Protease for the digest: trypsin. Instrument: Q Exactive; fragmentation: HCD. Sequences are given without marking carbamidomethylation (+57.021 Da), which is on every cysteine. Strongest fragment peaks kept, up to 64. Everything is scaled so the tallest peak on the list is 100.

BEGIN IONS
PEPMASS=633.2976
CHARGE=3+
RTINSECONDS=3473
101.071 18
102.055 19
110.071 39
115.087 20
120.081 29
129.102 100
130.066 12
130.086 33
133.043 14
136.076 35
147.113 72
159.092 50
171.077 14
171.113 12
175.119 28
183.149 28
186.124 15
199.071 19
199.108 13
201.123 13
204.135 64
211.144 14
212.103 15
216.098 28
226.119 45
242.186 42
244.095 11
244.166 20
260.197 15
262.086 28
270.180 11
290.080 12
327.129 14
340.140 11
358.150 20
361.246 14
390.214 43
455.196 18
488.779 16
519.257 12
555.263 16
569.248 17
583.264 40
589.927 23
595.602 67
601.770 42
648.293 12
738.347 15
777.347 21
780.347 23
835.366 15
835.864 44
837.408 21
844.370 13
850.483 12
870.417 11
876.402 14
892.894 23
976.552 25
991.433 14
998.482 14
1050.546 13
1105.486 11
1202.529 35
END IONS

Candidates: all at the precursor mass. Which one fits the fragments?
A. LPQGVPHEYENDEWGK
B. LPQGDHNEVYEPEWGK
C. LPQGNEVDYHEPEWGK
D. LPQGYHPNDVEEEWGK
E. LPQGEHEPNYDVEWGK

Selected: D, LPQGYHPNDVEEEWGK.

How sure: very high
Labelled peaks:
y1-H2O 129.102
y1 147.113
y15+++ 595.602
y2 204.135
immonium W 159.092
PQ internal 226.119
y14-NH3++ 835.864
y3 390.214
y10++ 601.770
PQGYH internal 583.264
immonium H 110.071
y10 1202.529
immonium Y 136.076
y1-NH3 130.086
a2 183.149
y13++ 780.347
y15++ 892.894
y6 777.347
GYH internal 358.150
immonium E 102.055
immonium Q 101.071
y2-H2O 186.124
y14-H2O++ 835.366
PN internal 212.103
PND internal 327.129
y8 991.433
b2 211.144
y7 876.402
y14++ 844.370
y5 648.293
y4 519.257
y9 1105.486